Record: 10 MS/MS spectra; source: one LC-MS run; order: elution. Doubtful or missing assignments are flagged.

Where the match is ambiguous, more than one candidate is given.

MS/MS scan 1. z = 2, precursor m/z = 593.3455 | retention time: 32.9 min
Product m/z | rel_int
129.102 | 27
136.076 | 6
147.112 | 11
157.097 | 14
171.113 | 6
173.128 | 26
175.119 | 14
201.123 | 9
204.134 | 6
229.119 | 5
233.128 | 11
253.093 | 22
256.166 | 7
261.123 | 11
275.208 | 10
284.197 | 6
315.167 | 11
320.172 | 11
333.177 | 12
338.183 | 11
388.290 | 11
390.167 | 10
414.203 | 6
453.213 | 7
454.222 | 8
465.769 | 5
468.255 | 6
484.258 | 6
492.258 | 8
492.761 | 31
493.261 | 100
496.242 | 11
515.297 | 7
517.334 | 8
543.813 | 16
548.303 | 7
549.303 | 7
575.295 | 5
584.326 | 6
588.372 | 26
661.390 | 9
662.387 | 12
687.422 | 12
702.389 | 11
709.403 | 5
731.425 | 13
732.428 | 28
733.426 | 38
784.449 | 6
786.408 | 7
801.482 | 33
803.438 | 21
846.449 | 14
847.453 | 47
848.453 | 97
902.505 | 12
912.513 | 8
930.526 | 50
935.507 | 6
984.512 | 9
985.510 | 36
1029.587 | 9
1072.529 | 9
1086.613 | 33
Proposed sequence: VGVENVAELKK
Posterior probability: 99%
Modified residues: none; Elemental formula: C52H92N14O17; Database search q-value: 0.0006; Species: Mus musculus; Peptide ends: one end was not made by the enzyme
Annotated peaks: y1+ (147.11) | y2+ (275.21) | y3+ (388.29) | y4+ (517.33) | y5+ (588.37) | y7+ (801.48) | y8+ (930.53) | y8++ (465.77) | y9+ (1029.59) | y9++ (515.30) | y10+ (1086.61) | y10++ (543.81) | b2+ (157.10) | b3+ (256.17) | y7-NH3+ (784.45) | y8-H2O+ (912.51) | a2+ (129.10)

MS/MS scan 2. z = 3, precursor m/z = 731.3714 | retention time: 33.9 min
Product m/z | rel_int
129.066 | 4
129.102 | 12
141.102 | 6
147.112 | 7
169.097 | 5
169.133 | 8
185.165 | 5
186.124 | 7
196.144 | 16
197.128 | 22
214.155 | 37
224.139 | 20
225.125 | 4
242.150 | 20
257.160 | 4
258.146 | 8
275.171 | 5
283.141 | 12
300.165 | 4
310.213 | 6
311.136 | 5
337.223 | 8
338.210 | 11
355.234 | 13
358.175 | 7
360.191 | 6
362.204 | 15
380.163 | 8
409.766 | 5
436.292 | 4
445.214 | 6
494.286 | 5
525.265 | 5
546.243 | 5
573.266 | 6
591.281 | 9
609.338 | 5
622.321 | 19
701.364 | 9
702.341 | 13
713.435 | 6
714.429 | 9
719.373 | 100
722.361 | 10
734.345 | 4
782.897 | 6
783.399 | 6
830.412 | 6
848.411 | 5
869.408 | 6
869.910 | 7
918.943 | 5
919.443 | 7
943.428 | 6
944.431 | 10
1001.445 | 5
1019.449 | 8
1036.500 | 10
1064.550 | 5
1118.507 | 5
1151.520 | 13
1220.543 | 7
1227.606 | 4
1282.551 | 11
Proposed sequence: QLIVGVNK[Carboxymethyl]MDSTEPPYSQK
Posterior probability: 70%
Annotated peaks: y1+ (147.11) | y2+ (275.17) | y3+ (362.20) | y4+ (525.27) | y5+ (622.32) | y6+ (719.37) | y6++ (360.19) | y7+ (848.41) | y9+ (1036.50) | y10+ (1151.52) | y11+ (1282.55) | y15++ (869.91) | y16++ (919.44) | b2+ (242.15) | b3+ (355.23) | y1-H2O+ (129.10) | y2-H2O+ (257.16) | y2-NH3+ (258.15) | y6-H2O+ (701.36) | y6-NH3+ (702.34) | y7-H2O+ (830.41) | b2-H2O+ (224.14) | b2-NH3+ (225.13) | b3-H2O+ (337.22) | b3-NH3+ (338.21) | b4-H2O+ (436.29) | a2+ (214.16) | internal PPY (358.18) | internal PPYSQ (573.27)

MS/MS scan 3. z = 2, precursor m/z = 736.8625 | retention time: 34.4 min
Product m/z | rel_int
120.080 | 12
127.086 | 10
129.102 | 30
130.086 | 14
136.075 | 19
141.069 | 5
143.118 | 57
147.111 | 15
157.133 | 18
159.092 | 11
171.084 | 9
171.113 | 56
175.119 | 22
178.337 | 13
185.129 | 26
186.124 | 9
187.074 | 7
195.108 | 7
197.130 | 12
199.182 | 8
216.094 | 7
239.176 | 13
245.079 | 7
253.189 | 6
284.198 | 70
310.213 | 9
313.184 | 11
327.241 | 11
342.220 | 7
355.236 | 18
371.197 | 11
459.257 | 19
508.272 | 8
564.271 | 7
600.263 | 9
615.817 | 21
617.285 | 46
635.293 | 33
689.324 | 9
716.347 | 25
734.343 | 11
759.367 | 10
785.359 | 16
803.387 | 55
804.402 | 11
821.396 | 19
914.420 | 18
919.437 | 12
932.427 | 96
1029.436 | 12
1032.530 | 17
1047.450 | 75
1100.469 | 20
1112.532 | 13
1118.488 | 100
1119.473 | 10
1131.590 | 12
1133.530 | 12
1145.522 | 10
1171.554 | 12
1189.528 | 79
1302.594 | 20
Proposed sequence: none found

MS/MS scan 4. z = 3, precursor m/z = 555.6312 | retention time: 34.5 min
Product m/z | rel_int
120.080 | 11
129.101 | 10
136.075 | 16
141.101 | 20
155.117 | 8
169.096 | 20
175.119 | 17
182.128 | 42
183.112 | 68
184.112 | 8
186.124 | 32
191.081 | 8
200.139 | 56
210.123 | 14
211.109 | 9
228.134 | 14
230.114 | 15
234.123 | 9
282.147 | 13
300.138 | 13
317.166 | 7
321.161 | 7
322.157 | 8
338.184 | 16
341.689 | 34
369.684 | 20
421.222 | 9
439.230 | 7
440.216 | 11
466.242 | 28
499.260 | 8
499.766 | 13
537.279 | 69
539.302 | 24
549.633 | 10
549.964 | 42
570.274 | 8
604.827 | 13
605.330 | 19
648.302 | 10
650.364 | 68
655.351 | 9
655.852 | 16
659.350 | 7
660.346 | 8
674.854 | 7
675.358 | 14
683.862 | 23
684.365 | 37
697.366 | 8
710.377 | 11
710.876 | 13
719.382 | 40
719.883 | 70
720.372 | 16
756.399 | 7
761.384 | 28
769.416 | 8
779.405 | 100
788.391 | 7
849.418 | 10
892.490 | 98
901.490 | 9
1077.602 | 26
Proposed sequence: QVAGTMK[Carbamidomethyl]LELAQYR
Posterior probability: 90%
Modified residues: carbamidomethylation on K7; Elemental formula: C72H121N21O22S; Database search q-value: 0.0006; Species: Mus musculus
Annotated peaks: y1+ (175.12) | y2+ (338.18) | y3+ (466.24) | y4+ (537.28) | y5+ (650.36) | y6+ (779.41) | y7+ (892.49) | y8+ (1077.60) | y8++ (539.30) | y9++ (604.83) | y10++ (655.35) | y11++ (683.86) | y12++ (719.38) | b2+ (228.13) | y11-H2O++ (674.85) | y12-H2O++ (710.38) | b2-H2O+ (210.12) | b2-NH3+ (211.11) | b3-NH3+ (282.15) | b5-H2O+ (439.23) | b5-NH3+ (440.22) | b6-H2O+ (570.27) | b9-H2O++ (499.26) | a2+ (200.14) | parent-H2O+++ (549.63) | internal AGT (230.11) | internal MK[Carbamidomethyl] (317.17) | imm Y (136.08) | y11++ 13C (684.37) | y12-H2O++ 13C (710.88)

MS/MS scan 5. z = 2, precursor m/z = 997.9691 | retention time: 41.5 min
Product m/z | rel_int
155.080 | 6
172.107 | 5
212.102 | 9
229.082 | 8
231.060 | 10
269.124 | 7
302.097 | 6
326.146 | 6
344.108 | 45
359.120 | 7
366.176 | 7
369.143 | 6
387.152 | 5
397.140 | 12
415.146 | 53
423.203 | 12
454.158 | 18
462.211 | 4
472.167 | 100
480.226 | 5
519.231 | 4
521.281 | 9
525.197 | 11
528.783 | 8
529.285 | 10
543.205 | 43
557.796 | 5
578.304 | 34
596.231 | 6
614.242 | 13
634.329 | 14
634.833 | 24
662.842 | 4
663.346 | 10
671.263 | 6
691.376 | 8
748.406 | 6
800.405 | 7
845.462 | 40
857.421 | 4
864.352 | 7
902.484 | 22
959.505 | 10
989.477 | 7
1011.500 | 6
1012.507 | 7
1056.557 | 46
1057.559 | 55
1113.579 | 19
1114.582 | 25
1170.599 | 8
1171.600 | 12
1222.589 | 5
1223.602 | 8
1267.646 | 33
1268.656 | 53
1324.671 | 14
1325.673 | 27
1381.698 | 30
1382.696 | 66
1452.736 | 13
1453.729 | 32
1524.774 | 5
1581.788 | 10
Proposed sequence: GGPGGPGGPGGPMGRMGGRGGDR as its M+1 isotope
Posterior probability: 60%
Annotated peaks: b3+ (212.10) | b4+ (269.12) | b5+ (326.15) | b6+ (423.20) | b7+ (480.23) | b7-H2O+ (462.21) | b8-H2O+ (519.23)

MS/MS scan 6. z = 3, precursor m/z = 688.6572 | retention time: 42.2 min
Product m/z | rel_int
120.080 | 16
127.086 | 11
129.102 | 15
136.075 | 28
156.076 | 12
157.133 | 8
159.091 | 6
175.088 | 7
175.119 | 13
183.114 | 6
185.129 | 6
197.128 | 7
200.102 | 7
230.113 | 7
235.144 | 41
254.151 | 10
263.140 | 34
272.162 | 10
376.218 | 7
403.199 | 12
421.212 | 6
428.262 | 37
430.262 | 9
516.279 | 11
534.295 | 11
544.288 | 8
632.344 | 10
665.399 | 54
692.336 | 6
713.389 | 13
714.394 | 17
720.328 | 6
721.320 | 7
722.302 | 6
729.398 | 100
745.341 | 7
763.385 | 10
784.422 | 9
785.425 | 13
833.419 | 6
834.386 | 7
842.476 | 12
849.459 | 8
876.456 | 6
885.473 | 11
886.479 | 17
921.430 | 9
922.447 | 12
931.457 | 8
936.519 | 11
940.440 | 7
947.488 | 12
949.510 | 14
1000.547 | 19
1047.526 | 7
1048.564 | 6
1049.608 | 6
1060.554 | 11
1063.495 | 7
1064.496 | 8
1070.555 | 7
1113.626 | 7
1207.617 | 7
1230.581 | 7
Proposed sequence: LAENFC[Carbamidomethyl]VC[Carbamidomethyl]H[Carbamidomethyl]LATGDMLR
Posterior probability: 40%
Annotated peaks: y1+ (175.12) | y6+ (692.34) | y7+ (763.39) | y8+ (876.46) | y9+ (1070.56) | y10+ (1230.58) | y12++ (745.34) | b2+ (185.13) | b7+ (834.39) | a2+ (157.13) | imm F (120.08)

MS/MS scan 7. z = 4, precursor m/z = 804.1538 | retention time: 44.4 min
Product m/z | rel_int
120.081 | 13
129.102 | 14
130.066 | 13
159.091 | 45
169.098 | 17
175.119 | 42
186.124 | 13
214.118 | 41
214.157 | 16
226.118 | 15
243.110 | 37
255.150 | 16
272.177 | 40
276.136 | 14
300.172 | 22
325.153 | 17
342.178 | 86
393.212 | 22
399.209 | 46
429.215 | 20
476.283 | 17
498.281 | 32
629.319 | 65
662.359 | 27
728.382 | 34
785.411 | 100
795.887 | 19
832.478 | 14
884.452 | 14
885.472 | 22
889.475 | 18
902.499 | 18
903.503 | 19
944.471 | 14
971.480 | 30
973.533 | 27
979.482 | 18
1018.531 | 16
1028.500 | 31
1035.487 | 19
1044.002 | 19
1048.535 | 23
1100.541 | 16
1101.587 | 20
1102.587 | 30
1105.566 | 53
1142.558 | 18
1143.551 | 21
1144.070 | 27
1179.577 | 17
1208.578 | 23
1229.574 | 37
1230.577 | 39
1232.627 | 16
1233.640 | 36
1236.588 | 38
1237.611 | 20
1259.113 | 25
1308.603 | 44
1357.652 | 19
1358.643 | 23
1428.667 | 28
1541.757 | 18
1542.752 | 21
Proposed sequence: VNQIGSVTESLQAC[Carbamidomethyl]K[Carbamidomethyl]LAQSNGWGVMVSHR
Posterior probability: 55%
Other possibilities: VNQIGSVTESIQAC[Carbamidomethyl]K[Carbamidomethyl]LAQSNGWGVMVSHR, 15%
Annotated peaks under the best match: y1+ (175.12) | y3+ (399.21) | y4+ (498.28) | y5+ (629.32) | y6+ (728.38) | y7+ (785.41) | y7++ (393.21) | y8+ (971.48) | y9+ (1028.50) | y10+ (1142.56) | y11+ (1229.57) | y12+ (1357.65) | y13+ (1428.67) | y14+ (1541.76) | y17++ (979.48) | y20++ (1143.55) | b2+ (214.12) | b3+ (342.18) | b25++ (1358.64) | b3-NH3+ (325.15) | b16-H2O++ (884.45) | a2+ (186.12) | internal NQ (243.11) | imm W (159.09) | y11+ 13C (1230.58) | y14+ 13C (1542.75)

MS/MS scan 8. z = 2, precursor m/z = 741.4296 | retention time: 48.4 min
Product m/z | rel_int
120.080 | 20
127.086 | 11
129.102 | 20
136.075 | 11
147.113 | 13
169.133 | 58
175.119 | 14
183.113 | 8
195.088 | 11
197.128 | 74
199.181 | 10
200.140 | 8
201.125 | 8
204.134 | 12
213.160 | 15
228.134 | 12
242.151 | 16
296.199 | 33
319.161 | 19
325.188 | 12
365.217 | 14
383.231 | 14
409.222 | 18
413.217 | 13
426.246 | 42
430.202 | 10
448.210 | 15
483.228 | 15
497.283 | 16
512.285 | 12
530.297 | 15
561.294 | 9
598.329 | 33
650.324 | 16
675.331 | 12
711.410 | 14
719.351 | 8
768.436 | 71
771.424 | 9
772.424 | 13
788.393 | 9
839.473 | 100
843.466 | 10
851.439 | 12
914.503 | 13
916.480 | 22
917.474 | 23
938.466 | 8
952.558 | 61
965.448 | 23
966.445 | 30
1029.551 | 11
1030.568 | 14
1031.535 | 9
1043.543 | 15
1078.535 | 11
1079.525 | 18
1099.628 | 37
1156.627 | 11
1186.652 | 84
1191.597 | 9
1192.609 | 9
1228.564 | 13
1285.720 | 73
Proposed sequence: PVVSFIAGITAPPGR
Posterior probability: 99%
Modified residues: none; Elemental formula: C69H112N18O18; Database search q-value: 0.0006; Species: Mus musculus
Annotated peaks: y1+ (175.12) | y4+ (426.25) | y5+ (497.28) | y6+ (598.33) | y7+ (711.41) | y8+ (768.44) | y9+ (839.47) | y10+ (952.56) | y11+ (1099.63) | y12+ (1186.65) | y13+ (1285.72) | b2+ (197.13) | b3+ (296.20) | b4+ (383.23) | b5+ (530.30) | y4-NH3+ (409.22) | b4-H2O+ (365.22) | b5-H2O+ (512.29) | a2+ (169.13) | internal IAG (242.15) | imm F (120.08)

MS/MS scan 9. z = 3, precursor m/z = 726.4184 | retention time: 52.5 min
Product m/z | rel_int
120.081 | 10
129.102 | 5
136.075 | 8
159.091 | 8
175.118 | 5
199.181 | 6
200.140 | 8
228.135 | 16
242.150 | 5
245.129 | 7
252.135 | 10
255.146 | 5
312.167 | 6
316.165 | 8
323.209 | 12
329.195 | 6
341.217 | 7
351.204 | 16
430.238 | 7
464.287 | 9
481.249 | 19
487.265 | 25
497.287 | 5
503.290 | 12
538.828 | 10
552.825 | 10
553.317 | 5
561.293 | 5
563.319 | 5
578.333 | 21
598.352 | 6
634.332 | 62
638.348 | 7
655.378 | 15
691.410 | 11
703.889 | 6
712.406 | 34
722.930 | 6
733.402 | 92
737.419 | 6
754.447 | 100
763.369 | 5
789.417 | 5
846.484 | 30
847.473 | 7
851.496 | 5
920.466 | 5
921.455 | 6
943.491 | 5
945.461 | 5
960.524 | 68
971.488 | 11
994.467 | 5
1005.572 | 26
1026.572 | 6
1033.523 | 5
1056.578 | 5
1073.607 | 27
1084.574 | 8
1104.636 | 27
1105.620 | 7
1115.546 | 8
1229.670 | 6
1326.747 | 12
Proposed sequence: LLDK[Carbamidomethyl]AGVPPGVINIVFGTGPR
Posterior probability: 60%
Other possibilities: [Carbamidomethyl]-LLDKAGVPPGVINIVFGTGPR, 10%
Annotated peaks under the best match: y1+ (175.12) | y3+ (329.20) | y4+ (430.24) | y5+ (487.27) | y6+ (634.33) | y7+ (733.40) | y8+ (846.48) | y9+ (960.52) | y10+ (1073.61) | y13+ (1326.75) | y14++ (712.41) | b5+ (598.35) | b6+ (655.38) | b7+ (754.45) | b8+ (851.50) | b10+ (1005.57) | b10++ (503.29) | b11+ (1104.64) | b11++ (552.83) | b14++ (722.93) | y2-NH3+ (255.15) | y3-NH3+ (312.17) | y9-NH3+ (943.49) | y10-NH3+ (1056.58) | y11-NH3++ (578.33) | y14-NH3++ (703.89) | b6-NH3+ (638.35) | b7-NH3+ (737.42) | a2+ (199.18) | internal IN-CO (200.14) | internal IN (228.14) | internal PPG (252.14) | internal INI (341.22) | internal GVPP (351.20) | internal PPGVI (464.29) | imm F (120.08)

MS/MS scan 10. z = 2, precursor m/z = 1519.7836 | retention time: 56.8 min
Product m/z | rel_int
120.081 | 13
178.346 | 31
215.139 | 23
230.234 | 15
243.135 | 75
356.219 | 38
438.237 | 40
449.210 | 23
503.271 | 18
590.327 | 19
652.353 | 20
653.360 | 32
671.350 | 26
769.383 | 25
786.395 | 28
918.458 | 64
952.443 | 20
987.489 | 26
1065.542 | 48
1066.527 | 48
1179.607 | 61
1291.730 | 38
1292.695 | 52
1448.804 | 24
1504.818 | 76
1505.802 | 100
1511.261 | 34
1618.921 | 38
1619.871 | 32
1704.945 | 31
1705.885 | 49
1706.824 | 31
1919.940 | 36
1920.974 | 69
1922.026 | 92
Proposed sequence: not identified

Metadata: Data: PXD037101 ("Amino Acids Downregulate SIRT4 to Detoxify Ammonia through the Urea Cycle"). The sample originates from Mus musculus. FASP digestion with trypsin, immunoaffinity enrichment of carbamyl-lysine peptides with a pan-anti-carbamyl lysine antibody, desalting; nanoLC C18 reversed-phase on an Orbitrap Fusion Lumos, data-dependent acquisition with HCD fragmentation. The sample: material: liver; extract: carbamyl-lysine peptide immunoenrichment. Enzyme: trypsin. Instrument and fragmentation method: Orbitrap Fusion Lumos, HCD.